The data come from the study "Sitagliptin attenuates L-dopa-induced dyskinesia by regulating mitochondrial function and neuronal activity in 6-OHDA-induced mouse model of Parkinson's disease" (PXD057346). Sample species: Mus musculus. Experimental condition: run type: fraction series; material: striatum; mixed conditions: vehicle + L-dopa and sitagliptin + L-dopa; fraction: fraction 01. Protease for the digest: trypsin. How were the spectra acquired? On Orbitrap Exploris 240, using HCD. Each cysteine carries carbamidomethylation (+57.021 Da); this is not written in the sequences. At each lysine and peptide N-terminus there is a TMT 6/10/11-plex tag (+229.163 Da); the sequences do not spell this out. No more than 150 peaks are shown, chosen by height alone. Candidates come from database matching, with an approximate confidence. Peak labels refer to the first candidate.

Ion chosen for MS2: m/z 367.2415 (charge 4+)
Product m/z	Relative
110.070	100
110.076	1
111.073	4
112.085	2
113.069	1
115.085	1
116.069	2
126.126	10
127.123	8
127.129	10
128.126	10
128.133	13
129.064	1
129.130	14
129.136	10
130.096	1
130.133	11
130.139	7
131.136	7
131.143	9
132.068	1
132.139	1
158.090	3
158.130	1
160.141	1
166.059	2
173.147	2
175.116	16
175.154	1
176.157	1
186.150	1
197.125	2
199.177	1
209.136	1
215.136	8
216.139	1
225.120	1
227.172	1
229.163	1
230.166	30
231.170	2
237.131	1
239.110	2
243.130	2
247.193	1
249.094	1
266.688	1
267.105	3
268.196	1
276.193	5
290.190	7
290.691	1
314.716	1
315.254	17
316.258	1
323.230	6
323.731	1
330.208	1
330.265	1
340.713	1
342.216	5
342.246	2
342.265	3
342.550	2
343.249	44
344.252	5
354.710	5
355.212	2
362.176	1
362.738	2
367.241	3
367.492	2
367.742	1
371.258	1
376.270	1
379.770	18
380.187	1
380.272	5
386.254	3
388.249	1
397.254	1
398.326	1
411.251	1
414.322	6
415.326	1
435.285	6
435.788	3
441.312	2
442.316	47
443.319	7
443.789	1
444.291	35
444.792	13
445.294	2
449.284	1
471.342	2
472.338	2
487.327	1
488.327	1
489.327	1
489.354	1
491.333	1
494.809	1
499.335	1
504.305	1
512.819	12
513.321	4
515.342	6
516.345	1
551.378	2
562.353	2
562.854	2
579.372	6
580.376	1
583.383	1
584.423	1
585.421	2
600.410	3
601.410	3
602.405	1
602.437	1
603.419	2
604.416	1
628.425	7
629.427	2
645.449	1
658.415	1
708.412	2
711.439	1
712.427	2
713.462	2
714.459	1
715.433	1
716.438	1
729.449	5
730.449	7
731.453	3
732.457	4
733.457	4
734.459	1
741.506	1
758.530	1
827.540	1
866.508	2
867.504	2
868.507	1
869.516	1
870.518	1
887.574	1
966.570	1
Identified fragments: [(110.070, "immonium H"), (111.073, "immonium H 13C"), (112.085, "immonium R-NH3"), (126.126, "tag reporter"), (127.123, "tag reporter"), (127.129, "tag reporter"), (128.126, "tag reporter"), (128.133, "tag reporter"), (129.130, "tag reporter"), (129.136, "tag reporter"), (130.133, "tag reporter"), (130.139, "tag reporter"), (131.136, "tag reporter"), (131.143, "tag reporter"), (132.139, "tag reporter 13C"), (158.090, "y(1)-NH3"), (175.116, "y(1)"), (199.177, "int. IL-CO"), (209.136, "int. VH-CO"), (215.136, "int. EI-CO"), (216.139, "int. EI-CO 13C"), (225.120, "int. EI-H2O"), (227.172, "int. IL"), (230.166, "cleaved tag"), (231.170, "cleaved tag 13C"), (237.131, "int. VH"), (239.110, "int. HE-CO"), (243.130, "int. EI"), (249.094, "int. HE-H2O"), (266.688, "y(2)++"), (267.105, "int. HE"), (290.190, "b(3)++"), (290.691, "b(3)++ 13C"), (314.716, "y(3)-NH3++"), (315.254, "a(1)"), (316.258, "a(1) 13C"), (323.230, "y(3)++"), (323.731, "y(3)++ 13C"), (342.216, "y(6)+++"), (342.550, "y(6)+++ 13C"), (343.249, "b(1)"), (344.252, "b(1) 13C"), (354.710, "b(4)++"), (355.212, "b(4)++ 13C"), (362.176, "int. HEI-H2O"), (362.738, "p-H2O++++"), (367.241, "p++++"), (367.492, "p++++ 13C"), (367.742, "p++++ 13C2"), (371.258, "y(4)-NH3++"), (379.770, "y(4)++"), (380.187, "int. HEI"), (380.272, "y(4)++ 13C"), (411.251, "b(5)++"), (414.322, "a(2)"), (415.326, "a(2) 13C"), (435.285, "y(5)-H2O++"), (435.788, "y(5)-H2O++ 13C"), (442.316, "b(2)"), (443.319, "b(2) 13C"), (444.291, "y(5)++"), (444.792, "y(5)++ 13C"), (445.294, "y(5)++ 13C2"), (471.342, "int. LK"), (504.305, "y(6)-NH3++"), (512.819, "y(6)++"), (513.321, "y(6)++ 13C"), (515.342, "y(2)-NH3"), (516.345, "y(2)-NH3 13C"), (551.378, "a(3)"), (562.353, "y(7)++"), (562.854, "y(7)++ 13C"), (579.372, "b(3)"), (580.376, "b(3) 13C"), (584.423, "int. ILK"), (628.425, "y(3)-NH3"), (629.427, "y(3)-NH3 13C"), (645.449, "y(3)"), (708.412, "b(4)"), (713.462, "int. EILK"), (741.506, "y(4)-NH3"), (758.530, "y(4)"), (887.574, "y(5)")]
Ranking:
- IVHEILKR (99%)
Mods: only the fixed ones; Chemical formula: C62[13C]8H122N16[15N]2O15; Error: -12.1 ppm; Share of listed intensity explained: 85%; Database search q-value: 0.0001; Species: Mus musculus; Residues whose order the peaks leave open: none